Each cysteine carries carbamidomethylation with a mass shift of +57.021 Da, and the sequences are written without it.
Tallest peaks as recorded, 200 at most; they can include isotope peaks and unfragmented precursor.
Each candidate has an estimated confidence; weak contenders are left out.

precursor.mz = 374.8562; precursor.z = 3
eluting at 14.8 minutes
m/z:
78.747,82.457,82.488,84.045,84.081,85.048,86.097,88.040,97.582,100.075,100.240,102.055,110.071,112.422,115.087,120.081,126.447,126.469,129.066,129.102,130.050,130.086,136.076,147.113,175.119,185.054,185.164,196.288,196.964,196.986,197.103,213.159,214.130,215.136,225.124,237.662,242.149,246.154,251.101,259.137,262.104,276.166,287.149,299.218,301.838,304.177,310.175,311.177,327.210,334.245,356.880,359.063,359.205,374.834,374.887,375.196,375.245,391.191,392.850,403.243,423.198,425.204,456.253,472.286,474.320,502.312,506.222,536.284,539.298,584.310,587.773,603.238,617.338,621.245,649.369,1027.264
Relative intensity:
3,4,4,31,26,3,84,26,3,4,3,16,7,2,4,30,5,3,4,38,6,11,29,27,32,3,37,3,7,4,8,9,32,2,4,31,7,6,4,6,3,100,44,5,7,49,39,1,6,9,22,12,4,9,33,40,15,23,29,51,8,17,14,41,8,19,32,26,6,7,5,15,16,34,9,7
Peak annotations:
  175.119 y1 +R
  276.166 y2 +T
  391.191 y3 +D
  506.222 y4 +D
  621.245 y5 +D
  304.177 b2 +FR
  403.243 b3 +V
  502.312 b4 +V
  617.338 b5 +D
  259.137 y2-NH3
  603.238 y5-H2O
  287.149 b2-NH3
  474.320 a4
  88.040 D immonium
  120.081 F immonium
Putative peptide: FRVVDDDTR
Match probability: 99%
Lower-ranked matches: none close
Mods: none
Formula: C47H75N15O17
Intensity explained: 36%
Backbone bonds with an ion: 7 of 8
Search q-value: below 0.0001
Measured neutral mass: 1121.547 Da

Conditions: Taxonomy: Sordaria macrospora. The sample: strain: R19027 (wild type); genotype: wild type; genome: PRJNA391581; material: mycelium; time: 7 days; medium: BMM liquid medium; method: trypsin digestion, pH 8. Proteins were cut into peptides with trypsin.